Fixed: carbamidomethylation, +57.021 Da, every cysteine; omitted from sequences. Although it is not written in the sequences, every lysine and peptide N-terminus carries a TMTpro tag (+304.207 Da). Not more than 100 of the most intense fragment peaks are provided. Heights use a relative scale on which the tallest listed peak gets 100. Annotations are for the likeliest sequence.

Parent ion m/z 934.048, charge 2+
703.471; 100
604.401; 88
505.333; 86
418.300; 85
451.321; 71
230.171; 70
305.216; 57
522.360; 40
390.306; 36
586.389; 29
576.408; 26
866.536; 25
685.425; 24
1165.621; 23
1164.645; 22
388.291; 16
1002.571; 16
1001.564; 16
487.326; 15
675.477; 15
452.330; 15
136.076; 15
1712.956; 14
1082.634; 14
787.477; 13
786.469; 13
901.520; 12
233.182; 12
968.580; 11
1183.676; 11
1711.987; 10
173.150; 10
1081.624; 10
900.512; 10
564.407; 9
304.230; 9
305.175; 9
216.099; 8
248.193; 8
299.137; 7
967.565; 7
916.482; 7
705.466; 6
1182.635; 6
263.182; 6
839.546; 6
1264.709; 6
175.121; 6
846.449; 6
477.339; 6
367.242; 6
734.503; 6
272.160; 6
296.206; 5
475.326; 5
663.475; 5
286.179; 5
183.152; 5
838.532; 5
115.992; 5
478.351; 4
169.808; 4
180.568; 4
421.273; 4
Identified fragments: 451.321: y1 +K | 522.360: y2 +A | 685.425: y3 +Y | 786.469: y4 +T | 900.512: y5 +N | 1001.564: y6 +T | 418.300: b1 +L | 505.333: b2 +S | 604.401: b3 +V | 703.471: b4 +V | 866.536: b5 +Y | 1081.624: b7 +TN | 487.326: b2-H2O | 586.389: b3-H2O | 390.306: a1 | 477.339: a2 | 576.408: a3 | 675.477: a4 | 216.099: int. TN | 286.179: int. SVV | 136.076: immonium Y | 305.216: cleaved tag | 787.477: y4+i | 1002.571: y6+i
Leading candidate: LSVVYTNTYAK, probability 0.99
Modified residues: only the fixed ones
Molecular formula: C74[13C]14H141N15[15N]4O24
Calculated mass: 1866.0748 Da
Intensity explained: 67%
Bond coverage: 10 of 10
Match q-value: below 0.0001
Species: Mus musculus

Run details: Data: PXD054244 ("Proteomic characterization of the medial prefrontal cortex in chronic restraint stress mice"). Sample from Mus musculus. Recorded for this sample: material: medial prefrontal cortex. Enzyme: trypsin. The peptides were measured on Orbitrap Fusion Lumos.